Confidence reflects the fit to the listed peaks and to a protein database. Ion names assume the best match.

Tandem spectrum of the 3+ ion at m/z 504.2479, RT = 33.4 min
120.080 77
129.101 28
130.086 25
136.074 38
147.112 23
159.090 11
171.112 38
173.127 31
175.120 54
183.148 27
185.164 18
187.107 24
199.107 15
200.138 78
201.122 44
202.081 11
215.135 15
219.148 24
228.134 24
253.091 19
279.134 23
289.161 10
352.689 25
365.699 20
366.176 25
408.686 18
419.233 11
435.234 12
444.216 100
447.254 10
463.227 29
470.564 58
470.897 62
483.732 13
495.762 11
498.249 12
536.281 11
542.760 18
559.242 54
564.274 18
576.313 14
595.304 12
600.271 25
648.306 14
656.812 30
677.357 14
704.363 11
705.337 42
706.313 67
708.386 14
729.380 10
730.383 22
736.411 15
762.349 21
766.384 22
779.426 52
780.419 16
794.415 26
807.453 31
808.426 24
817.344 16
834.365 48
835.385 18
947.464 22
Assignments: imm. F = 120.080, a2 = 171.112, y1 = 175.120, b2 = 199.107, internal IDH = 366.176, y7-H2O 2+ = 408.686, y4 = 444.216, internal PIDH = 463.227, y12 3+ = 470.564, y12 3+ iso1 = 470.897, prec-H2O 3+ = 498.249, a5 = 536.281, y9 2+ = 542.760, y5 = 559.242, b5 = 564.274, internal PIDHI = 576.313, y10 2+ = 600.271, y11-NH3 2+ = 648.306, y11 2+ = 656.812, b6 = 677.357, internal PIDHIQ = 704.363, y12 2+ = 705.337, y6 = 706.313, y7-NH3 = 817.344, y7 = 834.365, y8 = 947.464
Peptide: TPIDHIQFDGPDR
Confidence: 99%
Mods: none
Mass error: +0.4 ppm
Explained intensity: 51%
Bonds covered: 10 of 12
Protein match: Innexin (inx-22, Q9N3R5)
Location: 397-409
Organism: Caenorhabditis elegans
Measured neutral mass: 1509.722 Da

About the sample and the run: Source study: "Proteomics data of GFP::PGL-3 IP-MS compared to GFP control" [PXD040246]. The biological material was derived from Caenorhabditis elegans. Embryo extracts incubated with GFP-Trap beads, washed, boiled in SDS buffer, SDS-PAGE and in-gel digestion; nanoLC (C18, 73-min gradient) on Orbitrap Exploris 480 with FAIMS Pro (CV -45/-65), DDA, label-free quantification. Sample details: material: embryos; treatment: heat stress (26 °C); extract: GFP-Trap immunoprecipitation. Digest: trypsin. Fragmentation by HCD; spectra measured on Orbitrap Exploris 480.